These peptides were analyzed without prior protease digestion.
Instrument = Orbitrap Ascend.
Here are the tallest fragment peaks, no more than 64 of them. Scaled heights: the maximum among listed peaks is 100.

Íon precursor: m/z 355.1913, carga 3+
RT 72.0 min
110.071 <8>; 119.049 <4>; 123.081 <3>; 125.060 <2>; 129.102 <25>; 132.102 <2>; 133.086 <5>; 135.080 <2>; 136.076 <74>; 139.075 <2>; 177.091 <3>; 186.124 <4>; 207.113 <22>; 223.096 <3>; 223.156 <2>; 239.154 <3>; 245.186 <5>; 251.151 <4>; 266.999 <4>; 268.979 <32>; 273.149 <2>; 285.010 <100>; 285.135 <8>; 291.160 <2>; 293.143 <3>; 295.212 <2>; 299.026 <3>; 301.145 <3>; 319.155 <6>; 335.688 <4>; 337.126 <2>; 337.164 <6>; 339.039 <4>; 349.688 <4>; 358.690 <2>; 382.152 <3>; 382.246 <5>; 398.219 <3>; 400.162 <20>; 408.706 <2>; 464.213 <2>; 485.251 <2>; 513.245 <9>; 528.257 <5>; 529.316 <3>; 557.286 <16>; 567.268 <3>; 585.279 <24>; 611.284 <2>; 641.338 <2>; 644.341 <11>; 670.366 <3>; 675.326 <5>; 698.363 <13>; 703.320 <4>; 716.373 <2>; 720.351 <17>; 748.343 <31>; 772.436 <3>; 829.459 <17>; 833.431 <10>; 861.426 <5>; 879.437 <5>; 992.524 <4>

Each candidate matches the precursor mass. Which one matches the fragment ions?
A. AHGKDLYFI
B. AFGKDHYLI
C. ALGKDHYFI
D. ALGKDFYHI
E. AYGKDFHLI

E

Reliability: confident
Interpreted peaks: imm. H at 110.07, y1 at 132.10, imm. Y at 136.08, a2 at 207.11, y2 at 245.19, y3 at 382.25, int(FHL) at 398.22, int(DFH) at 400.16, int(YGKD) at 464.21, int(DFHL) at 513.25, int(KDFH) at 528.26, y4 at 529.32, y5 at 644.34, y6 at 772.44, y7 at 829.46, y8 at 992.52